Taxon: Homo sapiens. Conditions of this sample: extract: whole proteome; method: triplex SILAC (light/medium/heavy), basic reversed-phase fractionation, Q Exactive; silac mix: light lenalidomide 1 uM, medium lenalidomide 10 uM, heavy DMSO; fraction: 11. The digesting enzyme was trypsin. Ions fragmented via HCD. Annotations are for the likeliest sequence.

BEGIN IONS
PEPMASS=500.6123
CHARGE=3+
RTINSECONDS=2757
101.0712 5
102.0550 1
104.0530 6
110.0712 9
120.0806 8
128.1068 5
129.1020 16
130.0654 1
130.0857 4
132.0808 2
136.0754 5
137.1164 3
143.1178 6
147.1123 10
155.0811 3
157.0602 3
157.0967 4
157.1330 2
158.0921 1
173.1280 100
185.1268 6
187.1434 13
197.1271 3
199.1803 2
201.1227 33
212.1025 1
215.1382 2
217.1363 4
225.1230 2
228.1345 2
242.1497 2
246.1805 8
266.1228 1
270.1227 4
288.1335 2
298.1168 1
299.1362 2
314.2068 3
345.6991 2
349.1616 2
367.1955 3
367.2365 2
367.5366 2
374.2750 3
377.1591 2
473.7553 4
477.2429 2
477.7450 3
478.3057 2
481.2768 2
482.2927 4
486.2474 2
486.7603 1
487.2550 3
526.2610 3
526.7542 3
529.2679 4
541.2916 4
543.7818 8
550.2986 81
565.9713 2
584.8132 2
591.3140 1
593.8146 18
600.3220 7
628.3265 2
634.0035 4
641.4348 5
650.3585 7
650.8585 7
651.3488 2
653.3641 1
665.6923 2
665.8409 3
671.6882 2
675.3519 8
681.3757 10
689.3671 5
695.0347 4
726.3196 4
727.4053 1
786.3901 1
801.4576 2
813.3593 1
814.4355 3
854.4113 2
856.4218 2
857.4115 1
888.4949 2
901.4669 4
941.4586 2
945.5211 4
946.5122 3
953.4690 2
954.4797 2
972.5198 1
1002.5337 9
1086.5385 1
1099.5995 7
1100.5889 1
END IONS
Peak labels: 129.1020 -> y1-H2O+, 130.0857 -> y1-NH3+, 147.1123 -> y1+, 155.0811 -> int PG, 173.1280 -> a2+, 201.1227 -> b2+, 212.1025 -> int PGG, 246.1805 -> y2+, 299.1362 -> int SPGG, 314.2068 -> b3+, 374.2750 -> y3+, 541.2916 -> y11-H2O++, 550.2986 -> y11++, 584.8132 -> y12-H2O++, 593.8146 -> y12++, 641.4348 -> y6+, 650.3585 -> y13++, 650.8585 -> y13++ isotope, 801.4576 -> y7+, 888.4949 -> y8+, 945.5211 -> y9+, 1002.5337 -> y10+, 1099.5995 -> y11+
Likeliest peptide: SILSPGGSC[+57.0215]GPIKVK
Reliability: almost certain
Not ruled out: none in contention
Precursor error: -1.8 ppm
Explained intensity: 58%
Backbone bonds with an ion: 11 of 14
From protein: General transcription factor II-I (GTF2I, P78347)
Measured neutral mass: 1498.815 Da
Order not fixed by the main ion series: S1-I2, G10-I12